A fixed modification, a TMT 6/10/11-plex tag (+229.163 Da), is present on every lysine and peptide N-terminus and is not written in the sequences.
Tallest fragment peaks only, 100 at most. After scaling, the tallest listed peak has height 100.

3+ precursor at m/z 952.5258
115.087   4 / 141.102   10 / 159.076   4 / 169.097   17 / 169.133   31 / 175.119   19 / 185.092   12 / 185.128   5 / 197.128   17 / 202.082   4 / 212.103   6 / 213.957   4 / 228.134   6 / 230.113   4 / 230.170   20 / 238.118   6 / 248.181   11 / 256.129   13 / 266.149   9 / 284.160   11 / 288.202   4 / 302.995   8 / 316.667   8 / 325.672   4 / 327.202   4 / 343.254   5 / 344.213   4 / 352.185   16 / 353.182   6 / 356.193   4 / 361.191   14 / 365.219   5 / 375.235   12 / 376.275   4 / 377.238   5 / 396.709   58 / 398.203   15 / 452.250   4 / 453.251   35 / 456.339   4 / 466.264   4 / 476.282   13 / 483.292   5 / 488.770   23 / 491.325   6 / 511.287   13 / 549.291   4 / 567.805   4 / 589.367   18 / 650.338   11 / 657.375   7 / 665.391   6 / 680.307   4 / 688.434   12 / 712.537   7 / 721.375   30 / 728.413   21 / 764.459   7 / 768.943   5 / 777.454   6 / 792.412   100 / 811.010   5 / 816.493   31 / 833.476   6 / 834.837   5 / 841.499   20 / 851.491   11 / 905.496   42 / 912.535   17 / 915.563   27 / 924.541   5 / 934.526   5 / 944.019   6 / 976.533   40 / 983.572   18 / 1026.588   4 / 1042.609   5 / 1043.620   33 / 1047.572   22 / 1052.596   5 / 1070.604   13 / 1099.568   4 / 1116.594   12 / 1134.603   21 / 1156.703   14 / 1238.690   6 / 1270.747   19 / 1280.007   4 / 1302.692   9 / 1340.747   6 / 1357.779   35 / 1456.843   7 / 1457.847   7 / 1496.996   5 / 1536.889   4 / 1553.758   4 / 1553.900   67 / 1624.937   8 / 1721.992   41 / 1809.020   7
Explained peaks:
| m/z | ion |
|---|---|
| 175.119 | y1 |
| 288.202 | y2 |
| 375.235 | y3 |
| 476.282 | y4 |
| 589.367 | y5 |
| 688.434 | y6 |
| 816.493 | y7 |
| 915.563 | y8 |
| 1043.620 | y9 |
| 1156.703 | y10 |
| 1270.747 | y11 |
| 1357.779 | y12 |
| 1456.843 | y13 |
| 1553.900 | y14 |
| 777.454 | y14++ |
| 1624.937 | y15 |
| 1721.992 | y16 |
| 1809.020 | y17 |
| 549.291 | b3 |
| 650.338 | b4 |
| 721.375 | b5 |
| 792.412 | b6 |
| 905.496 | b7 |
| 976.533 | b8 |
| 1047.572 | b9 |
| 1134.603 | b10 |
| 1302.692 | b12 |
| 1026.588 | y9-NH3 |
| 1340.747 | y12-NH3 |
| 768.943 | y14-NH3++ |
| 657.375 | b5-CH4SO |
| 728.413 | b6-CH4SO |
| 841.499 | b7-CH4SO |
| 912.535 | b8-CH4SO |
| 983.572 | b9-CH4SO |
| 1070.604 | b10-CH4SO |
| 1116.594 | b10-H2O |
| 1238.690 | b12-CH4SO |
| 141.102 | PA-CO internal |
| 159.076 | AS internal |
| 169.097 | PA internal |
| 169.133 | PV-CO internal |
| 185.092 | SP internal |
| 185.128 | AL internal |
| 197.128 | PV internal |
| 202.082 | SN internal |
| 212.103 | AAS-H2O internal |
| 228.134 | NL internal |
| 230.113 | AAS internal |
| 238.118 | ASP-H2O internal |
| 256.129 | ASP internal |
| 266.149 | PAP internal |
| 284.160 | PVS internal |
| 327.202 | VQV internal |
| 353.182 | SPAP internal |
| 356.193 | NLQ internal |
| 365.219 | PAPV internal |
| 398.203 | PVSN internal |
| 452.250 | PAPVS internal |
| 511.287 | PVSNL internal |
| 230.170 | whole tag |
| 1457.847 | y13 isotope |
Suggested sequence: TM[+15.9949]ATAALAASPAPVSNLQVQVLTSLR
Confidence: 99%
Monoisotopic mass: 2854.5789 Da
Bonds covered: 23 of 25
Organism: Equus caballus
Precursor neutral mass: 2854.556 Da

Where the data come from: Sample organism: Equus caballus. Conditions of this sample: strain: Warmblood; material: gluteus medius muscle; mixed groups: myofibrillar myopathy and control horses in one TMT10 set; extract: RIPA buffer protein extract, tryptic peptides. Protease used: trypsin. Acquired on Q Exactive HF.